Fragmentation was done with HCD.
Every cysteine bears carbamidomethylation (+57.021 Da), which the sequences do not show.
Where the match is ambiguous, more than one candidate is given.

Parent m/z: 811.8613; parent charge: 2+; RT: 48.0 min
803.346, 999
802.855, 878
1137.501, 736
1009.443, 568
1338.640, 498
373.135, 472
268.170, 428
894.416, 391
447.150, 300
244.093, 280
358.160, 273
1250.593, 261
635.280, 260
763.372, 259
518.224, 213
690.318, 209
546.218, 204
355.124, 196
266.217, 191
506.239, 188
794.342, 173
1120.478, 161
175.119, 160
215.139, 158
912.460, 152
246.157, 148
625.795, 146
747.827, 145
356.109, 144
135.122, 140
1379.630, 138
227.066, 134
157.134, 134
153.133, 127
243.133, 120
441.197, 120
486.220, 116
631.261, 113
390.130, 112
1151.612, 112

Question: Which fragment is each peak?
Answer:
ion	m/z
y1 +R	175.119
y2 +A	246.157
y4 +EM	506.239
y5 +E	635.280
y6 +K	763.372
y7 +M	894.416
y8 +N(+0.98)	1009.443
y9 +Q	1137.501
y10 +I	1250.593
y10^2	625.795
y11 +E	1379.630
y11^2	690.318
y12^2 +D	747.827
b2 +QD	244.093
b3 +E	373.135
b4 +I	486.220
y9-NH3	1120.478
b2-NH3	227.066
b3-H2O	355.124
b3-NH3	356.109
precursor-H2O^2	802.855
precursor-NH3^2	803.346
int EI-CO	215.139
int EI	243.133
int DEI	358.160
int EEM	390.130
int MKEE	518.224

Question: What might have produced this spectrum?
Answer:
- QDEIQN(+0.98)MKEEMAR (99%)

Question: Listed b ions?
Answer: b2, b3 and b4.

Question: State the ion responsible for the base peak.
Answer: That's precursor-NH3^2 at m/z 803.346, in other words the whole peptide after loss of ammonia.

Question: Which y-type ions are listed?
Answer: y1, y2, y4, y5, y6, y7, y8, y9, y10, y11 and y12.